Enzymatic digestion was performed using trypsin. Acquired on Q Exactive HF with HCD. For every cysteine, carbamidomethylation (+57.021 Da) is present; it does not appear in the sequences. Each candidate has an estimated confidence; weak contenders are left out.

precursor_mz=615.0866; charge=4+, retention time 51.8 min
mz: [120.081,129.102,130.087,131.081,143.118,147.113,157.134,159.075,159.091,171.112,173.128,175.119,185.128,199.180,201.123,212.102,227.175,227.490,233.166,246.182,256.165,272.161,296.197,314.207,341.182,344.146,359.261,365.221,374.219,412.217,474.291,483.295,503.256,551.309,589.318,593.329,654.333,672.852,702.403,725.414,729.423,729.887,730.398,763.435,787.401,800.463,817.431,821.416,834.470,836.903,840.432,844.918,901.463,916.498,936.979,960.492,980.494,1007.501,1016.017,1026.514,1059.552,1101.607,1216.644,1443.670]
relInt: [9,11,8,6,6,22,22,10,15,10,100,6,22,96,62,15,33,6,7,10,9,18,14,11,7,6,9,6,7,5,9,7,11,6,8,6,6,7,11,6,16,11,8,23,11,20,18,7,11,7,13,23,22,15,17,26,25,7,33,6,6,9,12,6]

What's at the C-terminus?
Residue: lysine (K).

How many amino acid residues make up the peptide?
Residues: 23.

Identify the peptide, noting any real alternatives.
LLSLASALDDNKDGKVDIDDLVK, 0.99

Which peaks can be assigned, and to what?
LS-CO internal: 173.128
a2: 199.180
LS internal: 201.123
y19 2+: 1016.017
b2: 227.175
y18 2+: 980.494
y15 2+: 844.918
LA internal: 185.128
y1: 147.113
y16 2+: 901.463
LA-CO internal: 157.134
y7: 817.431
SLA internal: 272.161
y17 2+: 936.979
y8: 916.498
b3-H2O: 296.197
y11: 1216.644
y6: 702.403
y14 2+: 787.401
b3: 314.207
y13 2+: 729.887
y1-H2O: 129.102
AS internal: 159.075
y2: 246.182
y10: 1101.607
y4: 474.291
y3: 359.261
y5: 589.318
y1-NH3: 130.087
y19-NH3 2+: 1007.501
AS-CO internal: 131.081
y10 2+: 551.309
LDD internal: 344.146

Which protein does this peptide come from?
Mitochondrial proton/calcium exchanger protein (LETM1, Q0VCA3), residues 661 to 683.

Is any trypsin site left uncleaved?
The count is 2, after K12 and K15.

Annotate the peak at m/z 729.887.
The ion at m/z 729.887 is y13 2+, corresponding to the last 13 residues (NKDGKVDIDDLVK), charge 2+.